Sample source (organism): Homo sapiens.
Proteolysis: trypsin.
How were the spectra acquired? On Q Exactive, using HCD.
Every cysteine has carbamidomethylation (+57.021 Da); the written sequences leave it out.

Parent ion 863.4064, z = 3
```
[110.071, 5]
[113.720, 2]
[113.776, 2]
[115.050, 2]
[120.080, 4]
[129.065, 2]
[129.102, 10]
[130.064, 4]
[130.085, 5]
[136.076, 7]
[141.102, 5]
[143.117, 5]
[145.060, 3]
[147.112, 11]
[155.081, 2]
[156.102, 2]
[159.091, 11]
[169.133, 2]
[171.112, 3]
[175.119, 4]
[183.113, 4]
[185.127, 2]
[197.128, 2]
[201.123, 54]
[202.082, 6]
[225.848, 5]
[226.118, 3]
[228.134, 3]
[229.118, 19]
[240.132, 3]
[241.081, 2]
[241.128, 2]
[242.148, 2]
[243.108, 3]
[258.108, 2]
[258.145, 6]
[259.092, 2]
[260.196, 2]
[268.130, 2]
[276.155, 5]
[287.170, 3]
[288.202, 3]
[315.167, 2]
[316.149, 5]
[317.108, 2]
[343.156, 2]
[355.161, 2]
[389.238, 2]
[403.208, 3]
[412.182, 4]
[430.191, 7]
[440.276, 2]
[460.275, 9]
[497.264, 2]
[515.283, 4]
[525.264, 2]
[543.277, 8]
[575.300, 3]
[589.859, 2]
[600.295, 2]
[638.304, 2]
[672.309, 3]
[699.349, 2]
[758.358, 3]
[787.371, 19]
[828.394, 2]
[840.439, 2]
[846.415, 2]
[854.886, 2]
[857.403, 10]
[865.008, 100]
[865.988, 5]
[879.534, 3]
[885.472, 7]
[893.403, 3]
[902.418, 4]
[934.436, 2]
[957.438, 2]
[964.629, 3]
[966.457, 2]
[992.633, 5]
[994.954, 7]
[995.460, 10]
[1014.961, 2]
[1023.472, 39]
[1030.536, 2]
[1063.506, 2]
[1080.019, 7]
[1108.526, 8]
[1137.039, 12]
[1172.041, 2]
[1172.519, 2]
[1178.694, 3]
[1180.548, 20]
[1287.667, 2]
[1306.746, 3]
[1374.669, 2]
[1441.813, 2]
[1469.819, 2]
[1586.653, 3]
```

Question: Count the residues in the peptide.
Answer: Residue count: 23.

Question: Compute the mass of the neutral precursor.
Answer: 2587.197 Da, where the mass equals 3 times (m/z − 1.00728).

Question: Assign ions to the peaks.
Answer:
y1+: 147.112
y2+: 276.155
y3+: 389.238
y4+: 460.275
y5+: 575.300
y10+: 1287.667
y14++: 902.418
y15++: 966.457
y16++: 994.954
y17++: 1023.472
y18++: 1080.019
y19++: 1108.526
y20++: 1137.039
y20+++: 758.358
y21++: 1180.548
y21+++: 787.371
b2+: 229.118
b3+: 316.149
b5+: 430.191
b6+: 543.277
b7+: 600.295
y1-H2O+: 129.102
y1-NH3+: 130.085
y2-H2O+: 258.145
y15-H2O++: 957.438
y17-NH3++: 1014.961
y21-NH3++: 1172.041
b4-H2O+: 355.161
b5-H2O+: 412.182
b6-H2O+: 525.264
a2+: 201.123
a6+: 515.283
prec-H2O+++: 857.403
int. GG: 115.050
int. GL-CO: 143.117
int. SG: 145.060
int. GL: 171.112
int. AL: 185.127
int. SGG: 202.082
int. GGL: 228.134
int. EE-H2O: 241.081
int. GGQ: 243.108
int. QE: 258.108
int. EE: 259.092
int. LSGG: 315.167
Imm-W: 159.091
y16++ iso1: 995.460

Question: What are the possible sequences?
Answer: DLSGGLGGQEEEEEQRWLDALEK, near certain